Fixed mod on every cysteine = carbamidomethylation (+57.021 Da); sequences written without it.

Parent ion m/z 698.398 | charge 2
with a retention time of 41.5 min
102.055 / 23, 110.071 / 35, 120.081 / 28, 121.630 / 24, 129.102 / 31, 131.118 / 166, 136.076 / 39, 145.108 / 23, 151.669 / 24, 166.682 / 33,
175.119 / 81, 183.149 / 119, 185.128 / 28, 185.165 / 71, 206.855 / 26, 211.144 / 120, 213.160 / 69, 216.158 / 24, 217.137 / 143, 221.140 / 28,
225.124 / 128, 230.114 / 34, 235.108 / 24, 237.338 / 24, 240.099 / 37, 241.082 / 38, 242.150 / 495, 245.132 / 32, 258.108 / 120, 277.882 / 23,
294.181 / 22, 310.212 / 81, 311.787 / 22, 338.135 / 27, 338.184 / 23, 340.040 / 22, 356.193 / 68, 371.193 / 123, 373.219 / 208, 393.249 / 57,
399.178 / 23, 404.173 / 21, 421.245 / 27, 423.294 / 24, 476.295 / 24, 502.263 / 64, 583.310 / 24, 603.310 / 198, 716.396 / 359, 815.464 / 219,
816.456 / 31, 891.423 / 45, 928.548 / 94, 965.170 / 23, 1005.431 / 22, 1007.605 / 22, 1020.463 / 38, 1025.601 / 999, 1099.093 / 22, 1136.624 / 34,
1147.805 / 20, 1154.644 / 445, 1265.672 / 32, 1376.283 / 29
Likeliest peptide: IQEPLVLTEPTR
Confidence: almost certain, 99%
PTMs: none
Elemental formula: C62H106N16O20
Cleavages seen: 9 of 11
Source protein: Dimethylglycine dehydrogenase, mitochondrial (DMGDH, Q9UI17)
Organism: Homo sapiens
Order not shown by the fragments: I1-Q2, P10-T11
Fragment matches: E immonium at 102.055 | y1 at 175.119 | int(PL-28) at 183.149 | int(LV-28) at 185.165 | int(PL) at 211.144 | int(LV) at 213.160 | b2-17 at 225.124 | int(QE-28) at 230.114 | int(QE-18) at 240.099 | b2 at 242.150 | int(QE) at 258.108 | int(PLV) at 310.212 | y3-17 at 356.193 | b3 at 371.193 | y3 at 373.219 | int(PLVL) at 423.294 | y4 at 502.263 | y5 at 603.310 | y6 at 716.396 | y7 at 815.464 | y8 at 928.548 | y9 at 1025.601 | y10-18 at 1136.624 | y10 at 1154.644 | y11-17 at 1265.672

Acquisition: Source species: Homo sapiens. Sample conditions: clinical group: histologically normal; time: adult; material: kidney; extract: basic reversed-phase peptide fractionation; method: basic reversed-phase fractionation, LTQ Orbitrap Velos; fraction: 07. Dissociation method: HCD.